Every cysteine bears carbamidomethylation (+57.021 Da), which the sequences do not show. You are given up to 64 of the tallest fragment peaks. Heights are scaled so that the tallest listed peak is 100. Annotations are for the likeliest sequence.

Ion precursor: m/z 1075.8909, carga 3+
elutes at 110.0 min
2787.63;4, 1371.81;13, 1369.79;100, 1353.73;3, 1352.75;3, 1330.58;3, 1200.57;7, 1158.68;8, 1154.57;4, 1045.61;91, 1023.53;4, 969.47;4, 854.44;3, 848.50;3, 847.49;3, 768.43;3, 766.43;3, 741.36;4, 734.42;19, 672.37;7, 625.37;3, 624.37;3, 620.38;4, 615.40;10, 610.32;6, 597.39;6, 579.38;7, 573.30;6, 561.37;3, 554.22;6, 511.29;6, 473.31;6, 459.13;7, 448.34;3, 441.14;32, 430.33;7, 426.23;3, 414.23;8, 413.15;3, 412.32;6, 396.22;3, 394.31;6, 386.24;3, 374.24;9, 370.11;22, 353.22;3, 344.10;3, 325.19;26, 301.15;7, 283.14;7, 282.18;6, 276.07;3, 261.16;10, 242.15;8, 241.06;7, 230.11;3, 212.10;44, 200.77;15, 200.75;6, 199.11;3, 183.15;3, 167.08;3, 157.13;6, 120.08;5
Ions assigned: 120.08 imm(F); 157.13 a2; 199.11 internal TP; 212.10 internal PN; 230.11 internal GAT; 242.15 b3; 261.16 y3; 276.07 internal DC; 282.18 internal PIA; 325.19 internal IPN; 353.22 internal PIAA; 374.24 y4; 386.24 a5; 396.22 b5-H2O; 414.23 b5; 426.23 internal NLPT; 473.31 y5; 511.29 b6; 620.38 y6; 624.37 b7; 672.37 internal PTINFV; 734.42 y7; 766.43 b9; 847.49 y8; 1023.53 b12; 1045.61 y10; 1154.57 b13; 1158.68 y11; 1352.75 y13-NH3; 1369.79 y13
Best candidate: AIGATPIAAGEAMIDCNSIPNLPTINFVLGGK, probability 0.98
Modifications: only the fixed ones; Error: -2.0 ppm; Backbone bonds with an ion: 16 of 31; Observed mass: 3224.651 Da; Residues whose order the peaks leave open: A1-G3, A4-T5, G10-A12, I14-I19, P20-N21, P23-T24, G30-K32

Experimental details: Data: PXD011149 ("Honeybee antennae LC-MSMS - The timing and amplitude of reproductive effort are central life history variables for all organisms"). The sample was taken from Apis mellifera. The peptides come from proteins digested with trypsin. Measured on Q Exactive.